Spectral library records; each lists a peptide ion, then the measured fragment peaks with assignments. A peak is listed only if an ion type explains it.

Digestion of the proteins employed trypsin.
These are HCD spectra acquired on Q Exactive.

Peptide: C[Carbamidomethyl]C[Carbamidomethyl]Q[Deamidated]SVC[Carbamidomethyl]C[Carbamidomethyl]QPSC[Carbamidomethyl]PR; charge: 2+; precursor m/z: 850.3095
133.043	9	a1
272.172	23	y2
290.080	5	C[Carbamidomethyl]Q[Deamidated] internal
293.074	5	a2
321.070	46	b2
432.097	4	b3-H2O
449.129	5	C[Carbamidomethyl]C[Carbamidomethyl]Q internal
450.111	35	b3
519.133	24	b4-H2O
520.124	6	b4-NH3
537.139	18	b4
599.263	5	y5-NH3
616.286	100	y5
618.200	7	b5-H2O
744.343	20	y6
904.381	35	y7
1064.403	100	y8
1163.469	29	y9
1250.509	56	y10
1379.542	37	y11
P(correct): 99%